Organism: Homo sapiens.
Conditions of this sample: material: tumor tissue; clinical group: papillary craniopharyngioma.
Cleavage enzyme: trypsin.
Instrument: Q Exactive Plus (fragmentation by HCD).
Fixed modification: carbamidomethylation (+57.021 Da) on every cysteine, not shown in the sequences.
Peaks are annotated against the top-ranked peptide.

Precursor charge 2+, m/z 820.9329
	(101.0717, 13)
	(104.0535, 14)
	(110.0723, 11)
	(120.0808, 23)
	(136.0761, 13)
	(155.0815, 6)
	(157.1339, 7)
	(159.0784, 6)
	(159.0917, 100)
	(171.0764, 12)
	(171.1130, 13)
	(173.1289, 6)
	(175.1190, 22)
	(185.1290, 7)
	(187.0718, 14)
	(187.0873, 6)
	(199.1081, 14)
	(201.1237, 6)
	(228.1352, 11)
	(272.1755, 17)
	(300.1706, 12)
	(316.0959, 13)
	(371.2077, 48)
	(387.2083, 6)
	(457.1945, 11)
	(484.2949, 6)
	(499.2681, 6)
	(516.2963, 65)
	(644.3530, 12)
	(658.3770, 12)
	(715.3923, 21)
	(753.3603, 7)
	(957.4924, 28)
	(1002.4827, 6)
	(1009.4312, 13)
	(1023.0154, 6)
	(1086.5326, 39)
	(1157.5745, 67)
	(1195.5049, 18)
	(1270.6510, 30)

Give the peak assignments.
{"159.0917": "imm W", "1157.5745": "y10", "516.2963": "y4", "371.2077": "b3", "1086.5326": "y9", "1270.6510": "y11", "957.4924": "y8", "175.1190": "y1", "715.3923": "y6", "272.1755": "LW-CO internal", "104.0535": "imm M", "101.0717": "imm Q", "644.3530": "y5", "300.1706": "LW internal", "185.1290": "b2", "157.1339": "a2", "484.2949": "b4", "499.2681": "y4-NH3"}

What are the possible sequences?
ALWLAENQAQPMLR [confident]

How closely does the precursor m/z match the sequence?
Expected m/z 820.9325; deviation +0.5 ppm.

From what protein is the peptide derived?
Protein scribble homolog (SCRIB, Q14160), residues 384 to 397.

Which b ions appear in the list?
b2, b3 and b4.

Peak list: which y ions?
y1, y4, y5, y6, y8, y9, y10 and y11.